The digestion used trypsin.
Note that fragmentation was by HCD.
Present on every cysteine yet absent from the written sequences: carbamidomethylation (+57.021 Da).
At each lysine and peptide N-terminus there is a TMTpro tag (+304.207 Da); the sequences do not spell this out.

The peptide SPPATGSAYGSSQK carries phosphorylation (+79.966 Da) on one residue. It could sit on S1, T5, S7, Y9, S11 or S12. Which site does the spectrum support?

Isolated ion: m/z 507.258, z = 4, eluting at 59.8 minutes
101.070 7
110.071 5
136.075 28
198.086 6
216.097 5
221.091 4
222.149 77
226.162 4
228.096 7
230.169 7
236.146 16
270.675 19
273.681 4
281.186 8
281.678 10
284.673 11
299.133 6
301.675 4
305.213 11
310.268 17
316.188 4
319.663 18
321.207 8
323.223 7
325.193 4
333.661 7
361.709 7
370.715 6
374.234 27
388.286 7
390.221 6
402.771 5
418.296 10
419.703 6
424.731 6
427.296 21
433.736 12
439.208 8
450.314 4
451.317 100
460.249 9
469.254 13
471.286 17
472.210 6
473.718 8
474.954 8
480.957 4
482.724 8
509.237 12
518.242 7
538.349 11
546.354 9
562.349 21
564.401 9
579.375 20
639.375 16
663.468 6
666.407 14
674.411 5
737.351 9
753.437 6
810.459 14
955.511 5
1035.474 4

S1 bears the modification, and the peptide is S[+79.9663]PPATGSAYGSSQK. The modification must be on S1, not on T5, to fit b1 at 472.210 and b4 at 737.351. Agreement with b1 at 472.210 and b4 at 737.351 is found for S1 but not for S7. The observation of b1 at 472.210 and b4 at 737.351 is consistent with S1 and inconsistent with Y9.

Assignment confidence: 0.99
Matched peaks:
y1: 451.317
y1^2: 226.162
y2: 579.375
y3: 666.407
y4: 753.437
y5: 810.459
b1: 472.210
b4: 737.351
y2-NH3: 562.349
y2-NH3^2: 281.678
y3-NH3^2: 325.193
b2-H3PO4: 471.286
b4-H3PO4: 639.375
b8-H3PO4: 955.511
b8-H2O: 1035.474
internal GSA-H2O: 198.086
internal GSA: 216.097
Imm-Q: 101.070
Imm-Y: 136.075
whole tag: 305.213